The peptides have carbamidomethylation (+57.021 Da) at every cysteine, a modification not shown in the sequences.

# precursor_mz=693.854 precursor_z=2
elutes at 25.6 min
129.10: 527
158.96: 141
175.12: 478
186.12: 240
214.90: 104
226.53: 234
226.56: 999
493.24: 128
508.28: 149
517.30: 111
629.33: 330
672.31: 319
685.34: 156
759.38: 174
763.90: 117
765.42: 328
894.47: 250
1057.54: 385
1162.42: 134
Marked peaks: {"y1": 175.12, "b5": 493.24, "y4": 508.28, "prec-NH3++": 685.34, "y7": 765.42, "y8": 894.47, "y9": 1057.54}
Best match: SGGKYEGTVGLYR [90%]
Mods: none
Monoisotopic mass: 1385.6939 Da
Cleavages seen: 5 of 12
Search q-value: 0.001
Protein: 2-hydroxyacid dehydrogenase (FOMPIDRAFT_1026385, S8DML3)

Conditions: The sample was sourced from Fomitopsis pinicola. Proteins were proteolysed with trypsin. Instrument = Orbitrap Exploris 480.